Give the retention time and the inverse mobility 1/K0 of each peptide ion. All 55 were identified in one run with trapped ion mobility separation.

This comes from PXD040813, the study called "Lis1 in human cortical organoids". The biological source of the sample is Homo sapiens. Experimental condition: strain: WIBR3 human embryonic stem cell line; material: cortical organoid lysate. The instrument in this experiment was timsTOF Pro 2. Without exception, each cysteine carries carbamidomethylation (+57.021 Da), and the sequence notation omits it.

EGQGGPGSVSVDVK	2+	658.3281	23.9	0.913
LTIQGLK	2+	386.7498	30.2	0.717
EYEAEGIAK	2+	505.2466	15.7	0.835
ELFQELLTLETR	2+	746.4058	81.3	0.987
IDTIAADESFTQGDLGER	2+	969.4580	52.6	1.084
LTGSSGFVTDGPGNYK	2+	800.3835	36.0	1.010
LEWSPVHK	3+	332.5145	23.6	0.660
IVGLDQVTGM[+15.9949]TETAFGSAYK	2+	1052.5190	63.2	1.145
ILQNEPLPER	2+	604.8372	30.2	0.863
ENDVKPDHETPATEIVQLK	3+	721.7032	38.0	0.899
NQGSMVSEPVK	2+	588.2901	16.6	0.878
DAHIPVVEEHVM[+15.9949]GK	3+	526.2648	27.2	0.800
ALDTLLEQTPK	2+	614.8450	48.4	0.919
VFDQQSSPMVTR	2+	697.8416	30.3	0.943
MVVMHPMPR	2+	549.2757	22.8	0.851
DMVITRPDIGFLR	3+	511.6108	62.2	0.751
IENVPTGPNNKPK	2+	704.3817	11.6	0.957
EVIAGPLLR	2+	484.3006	45.0	0.803
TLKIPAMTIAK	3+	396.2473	43.9	0.756
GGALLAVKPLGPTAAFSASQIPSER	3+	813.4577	62.2	1.065
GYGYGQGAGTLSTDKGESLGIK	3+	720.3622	40.9	0.894
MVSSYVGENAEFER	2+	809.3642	39.8	0.992
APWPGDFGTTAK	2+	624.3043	44.5	0.890
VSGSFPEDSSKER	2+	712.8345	11.1	0.979
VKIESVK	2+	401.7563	7.3	0.737
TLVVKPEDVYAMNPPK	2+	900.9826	48.3	1.106
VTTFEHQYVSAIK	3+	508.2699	34.4	0.819
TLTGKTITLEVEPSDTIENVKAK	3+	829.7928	49.0	1.019
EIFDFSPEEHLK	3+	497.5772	53.5	0.789
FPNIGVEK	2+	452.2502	35.1	0.762
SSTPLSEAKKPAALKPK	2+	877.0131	15.8	1.067
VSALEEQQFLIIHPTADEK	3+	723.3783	57.6	0.942
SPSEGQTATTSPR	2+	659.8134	7.0	0.911
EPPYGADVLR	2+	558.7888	36.9	0.836
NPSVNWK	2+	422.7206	16.4	0.727
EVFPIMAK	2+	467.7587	45.2	0.844
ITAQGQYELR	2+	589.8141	23.8	0.894
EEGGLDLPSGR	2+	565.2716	31.3	0.855
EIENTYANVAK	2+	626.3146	24.5	0.924
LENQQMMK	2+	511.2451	10.9	0.829
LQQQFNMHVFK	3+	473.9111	40.3	0.739
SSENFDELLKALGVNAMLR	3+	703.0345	93.5	0.843
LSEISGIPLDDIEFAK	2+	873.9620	73.1	1.049
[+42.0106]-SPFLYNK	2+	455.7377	33.9	0.748
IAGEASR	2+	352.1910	0.6	0.682
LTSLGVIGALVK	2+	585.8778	67.2	0.921
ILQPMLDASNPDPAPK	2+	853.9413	48.8	1.041
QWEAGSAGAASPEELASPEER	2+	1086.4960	45.2	1.116
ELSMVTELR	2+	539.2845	45.0	0.834
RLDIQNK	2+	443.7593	5.0	0.762
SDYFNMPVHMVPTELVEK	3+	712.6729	68.2	0.836
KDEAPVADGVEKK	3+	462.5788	7.0	0.764
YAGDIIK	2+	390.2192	18.3	0.729
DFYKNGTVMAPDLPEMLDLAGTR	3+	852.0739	85.2	0.923
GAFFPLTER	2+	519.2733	51.2	0.830